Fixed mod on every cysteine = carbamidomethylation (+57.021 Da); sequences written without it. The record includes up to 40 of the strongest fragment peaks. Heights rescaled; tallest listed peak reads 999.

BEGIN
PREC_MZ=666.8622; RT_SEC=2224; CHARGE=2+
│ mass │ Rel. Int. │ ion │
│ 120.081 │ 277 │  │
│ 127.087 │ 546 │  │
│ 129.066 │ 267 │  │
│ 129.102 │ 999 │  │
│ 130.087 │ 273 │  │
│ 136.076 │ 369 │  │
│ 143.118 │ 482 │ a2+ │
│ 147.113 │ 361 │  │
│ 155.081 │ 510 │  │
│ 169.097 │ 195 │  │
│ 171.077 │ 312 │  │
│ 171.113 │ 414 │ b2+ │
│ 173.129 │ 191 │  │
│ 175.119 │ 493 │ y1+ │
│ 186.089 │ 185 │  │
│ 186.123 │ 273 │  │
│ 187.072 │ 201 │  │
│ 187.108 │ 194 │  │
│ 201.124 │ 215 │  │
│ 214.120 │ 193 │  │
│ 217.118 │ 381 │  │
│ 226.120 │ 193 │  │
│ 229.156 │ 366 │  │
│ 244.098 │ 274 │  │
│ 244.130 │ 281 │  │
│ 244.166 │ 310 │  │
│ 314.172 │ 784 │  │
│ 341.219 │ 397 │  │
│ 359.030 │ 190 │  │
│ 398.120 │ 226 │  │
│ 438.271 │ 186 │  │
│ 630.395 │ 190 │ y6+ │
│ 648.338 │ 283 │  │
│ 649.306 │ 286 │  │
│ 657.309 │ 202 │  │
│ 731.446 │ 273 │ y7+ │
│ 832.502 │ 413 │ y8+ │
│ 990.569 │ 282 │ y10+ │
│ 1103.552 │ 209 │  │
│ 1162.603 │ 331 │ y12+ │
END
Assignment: VAGDGTTTATVLAR, 0.90
Modifications: none
Molecular formula: C55H97N17O21
Precursor error: +4.0 ppm
Share of listed intensity explained: 22%
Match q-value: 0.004
Cleavage: one end was not made by the enzyme
Residues whose order the peaks leave open: V1-A2, G3-D4, G5-T6, A9-A13

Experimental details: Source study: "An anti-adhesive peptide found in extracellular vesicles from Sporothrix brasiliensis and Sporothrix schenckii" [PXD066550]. The sample derives from Sporothrix sp. EVs lyophilized, bead-lysed in 8 M urea, reduced (DTT), alkylated (iodoacetamide), trypsin-digested, stage-tip desalted; nanoLC C18 90-min gradient on Orbitrap Exploris 480, DDA with HCD. Protease for the digest: trypsin. Mass spectrometer Orbitrap Exploris 480, fragmentation HCD.